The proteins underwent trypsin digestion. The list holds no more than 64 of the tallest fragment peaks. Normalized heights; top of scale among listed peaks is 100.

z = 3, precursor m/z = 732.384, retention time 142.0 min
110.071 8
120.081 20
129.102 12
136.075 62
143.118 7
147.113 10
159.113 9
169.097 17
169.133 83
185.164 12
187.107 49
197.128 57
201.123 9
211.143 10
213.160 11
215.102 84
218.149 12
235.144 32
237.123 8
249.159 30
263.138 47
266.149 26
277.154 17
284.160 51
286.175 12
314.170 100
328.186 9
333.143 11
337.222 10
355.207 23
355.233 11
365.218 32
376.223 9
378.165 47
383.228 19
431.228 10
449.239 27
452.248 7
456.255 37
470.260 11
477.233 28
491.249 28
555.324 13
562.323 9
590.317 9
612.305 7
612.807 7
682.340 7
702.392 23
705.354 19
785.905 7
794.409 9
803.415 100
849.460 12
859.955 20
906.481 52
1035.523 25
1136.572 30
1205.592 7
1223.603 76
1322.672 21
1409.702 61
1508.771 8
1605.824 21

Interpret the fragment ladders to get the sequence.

The 3+ precursor ion, m/z 732.384, has neutral mass 2194.130 Da.

For the y series, read from the C-terminus and start from water plus a proton (19.018):
y1 147.113: +128.095 = K
y2 218.149: +71.036 = A
y3 355.207: +137.058 = H
y4 456.255: +101.048 = T
y5 555.324: +99.069 = V
y6 702.392: +147.068 = F
y7 849.460: +147.068 = F
y8 906.481: +57.021 = G
y9 1035.523: +129.042 = E
y10 1136.572: +101.049 = T
y11 1223.603: +87.031 = S
y12 1322.672: +99.069 = V
y13 1409.702: +87.030 = S
y14 1508.771: +99.069 = V
y15 1605.824: +97.053 = P
Final y -> MH+: 589.31 = residues left unassigned

We read the b series from the N-terminus, starting from a proton (1.007):
b2 215.102: +214.095 = a gap that could be D + V
b3 314.170: +99.068 = V
b4 477.233: +163.063 = Y
b5 590.317: +113.084 = L/I

Putting the steps together: (214.095 Da)VYLPVSVSTEGFFVTHAK. This is not a full sequence. Mass does not tell L from I, so L stands for either.

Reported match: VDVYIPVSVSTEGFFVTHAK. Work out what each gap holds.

VD weighs 214.095, for the gap of 214.095.
Whole peptide: calculated 2194.131 Da, measured 2194.130.

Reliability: 0.99
Identified fragments: 110.071 imm H, 120.081 imm F, 129.102 y1-18, 136.075 imm Y, 147.113 y1, 169.133 int(PV-28), 187.107 a2, 197.128 int(PV), 201.123 y2-17, 211.143 int(IP), 215.102 b2, 218.149 y2, 235.144 int(VY-28), 249.159 int(YI-28), 263.138 int(VY), 266.149 int(PVS-18), 277.154 int(YI), 284.160 int(PVS), 286.175 a3, 314.170 b3, 355.207 y3, 376.223 int(VYI), 378.165 int(DVY), 383.228 int(PVSV), 449.239 a4, 456.255 y4, 470.260 int(PVSVS), 477.233 b4, 491.249 int(DVYI), 555.324 y5, 562.323 a5, 590.317 b5, 612.305 y11(2+), 612.807 y11(2+) M+1, 702.392 y6, 705.354 y13(2+), 794.409 y15-18(2+), 803.415 y15(2+), 849.460 y7, 859.955 y16(2+), 906.481 y8, 1035.523 y9, 1136.572 y10, 1205.592 y11-18, 1223.603 y11, 1322.672 y12, 1409.702 y13, 1508.771 y14, 1605.824 y15